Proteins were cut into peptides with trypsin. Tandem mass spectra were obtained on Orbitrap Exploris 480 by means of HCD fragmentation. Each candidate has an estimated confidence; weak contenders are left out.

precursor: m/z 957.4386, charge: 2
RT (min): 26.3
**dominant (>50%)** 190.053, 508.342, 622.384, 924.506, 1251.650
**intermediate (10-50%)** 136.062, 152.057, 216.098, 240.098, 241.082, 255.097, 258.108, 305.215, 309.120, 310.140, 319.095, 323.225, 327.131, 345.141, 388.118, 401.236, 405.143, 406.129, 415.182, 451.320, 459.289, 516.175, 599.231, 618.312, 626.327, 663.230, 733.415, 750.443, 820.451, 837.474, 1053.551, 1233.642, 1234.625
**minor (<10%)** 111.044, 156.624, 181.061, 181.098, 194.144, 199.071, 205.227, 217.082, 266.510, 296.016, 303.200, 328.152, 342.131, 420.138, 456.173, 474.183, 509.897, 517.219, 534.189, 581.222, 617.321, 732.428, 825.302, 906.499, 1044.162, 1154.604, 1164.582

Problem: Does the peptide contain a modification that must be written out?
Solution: Yes, it has acetylation on the N-terminus, oxidation on M1 and a TMTpro tag on K14.

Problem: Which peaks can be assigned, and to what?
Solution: 451.32 (y1); 508.34 (y2); 622.38 (y3); 750.44 (y4); 837.47 (y5); 924.51 (y6); 1053.55 (y7); 1154.60 (y8); 1251.65 (y9); 626.33 (y9 2+); 190.05 (b1); 319.10 (b2); 406.13 (b3); 534.19 (b4); 663.23 (b5); 732.43 (y4-H2O); 733.42 (y4-NH3); 820.45 (y5-NH3); 906.50 (y6-H2O); 1233.64 (y9-H2O); 1234.63 (y9-NH3); 617.32 (y9-H2O 2+); 255.10 (b2-CH4SO); 342.13 (b3-CH4SO); 388.12 (b3-H2O); 516.18 (b4-H2O); 599.23 (b5-CH4SO); 199.07 (internal ES-H2O); 216.10 (internal SQ); 217.08 (internal ES); 240.10 (internal QE-H2O); 258.11 (internal QE); 310.14 (internal EPT-H2O); 327.13 (internal ESQ-H2O); 328.15 (internal EPT); 345.14 (internal ESQ); 415.18 (internal PTES); 474.18 (internal ESQE); 305.22 (tag ion)

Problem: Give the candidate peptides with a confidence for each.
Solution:
1. (ac)-M(ox)ESQEPTESSQNGK(tmtpro), high

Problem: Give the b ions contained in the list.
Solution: b1, b2, b3, b4 and b5.